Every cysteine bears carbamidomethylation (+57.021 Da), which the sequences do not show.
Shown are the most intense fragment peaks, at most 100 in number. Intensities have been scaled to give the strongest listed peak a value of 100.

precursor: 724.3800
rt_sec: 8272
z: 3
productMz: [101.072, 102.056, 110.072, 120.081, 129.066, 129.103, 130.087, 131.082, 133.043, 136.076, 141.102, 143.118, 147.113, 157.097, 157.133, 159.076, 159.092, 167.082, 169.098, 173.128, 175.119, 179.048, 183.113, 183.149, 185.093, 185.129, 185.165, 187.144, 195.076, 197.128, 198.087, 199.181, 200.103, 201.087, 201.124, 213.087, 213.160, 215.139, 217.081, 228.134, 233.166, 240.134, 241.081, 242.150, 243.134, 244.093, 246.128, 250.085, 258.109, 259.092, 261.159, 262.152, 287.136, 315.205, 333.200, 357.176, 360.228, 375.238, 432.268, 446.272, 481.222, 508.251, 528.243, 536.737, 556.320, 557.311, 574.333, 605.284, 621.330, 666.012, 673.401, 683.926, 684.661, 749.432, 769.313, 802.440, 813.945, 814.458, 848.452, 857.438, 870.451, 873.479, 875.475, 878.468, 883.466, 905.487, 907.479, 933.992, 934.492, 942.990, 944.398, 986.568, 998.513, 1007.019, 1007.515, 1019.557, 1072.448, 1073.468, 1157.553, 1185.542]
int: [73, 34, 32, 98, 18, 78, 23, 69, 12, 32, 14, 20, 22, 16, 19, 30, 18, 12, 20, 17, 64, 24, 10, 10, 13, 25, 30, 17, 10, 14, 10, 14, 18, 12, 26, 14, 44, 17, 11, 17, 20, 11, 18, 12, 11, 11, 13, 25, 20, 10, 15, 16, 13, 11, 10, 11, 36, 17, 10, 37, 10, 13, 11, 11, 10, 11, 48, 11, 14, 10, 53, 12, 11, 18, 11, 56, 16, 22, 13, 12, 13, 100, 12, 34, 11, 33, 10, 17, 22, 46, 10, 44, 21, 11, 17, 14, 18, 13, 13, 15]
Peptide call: SAQEEENRQLLAEVQALSR
Match confidence: good, 90%
Mods: none | Formula: C89H151N29O34 | Share of listed intensity explained: 43% | Bonds covered: 16 of 18 | Order not shown by the fragments: S1-A2, N7-R8
Identified fragments: {"y1": 175.12, "y2": 262.15, "y3": 375.24, "y4": 446.27, "y5": 574.33, "y6": 673.40, "y7": 802.44, "y8": 873.48, "y9": 986.57, "y13++": 749.43, "y14++": 813.95, "y15++": 878.47, "y16++": 942.99, "y17++": 1007.02, "b2": 159.08, "b3": 287.14, "b8": 944.40, "b9": 1072.45, "b9++": 536.74, "b10": 1185.54, "y5-H2O": 556.32, "y5-NH3": 557.31, "y16-H2O++": 933.99, "y16-NH3++": 934.49, "y17-NH3++": 998.51, "a2": 131.08, "a10": 1157.55, "internal EVQ": 357.18, "imm(Q)": 101.07, "imm(E)": 102.06, "y17++ isotope": 1007.52}

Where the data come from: In terms of species, the sample is from Homo sapiens. The digest was prepared with trypsin. Fragmentation was carried out by HCD.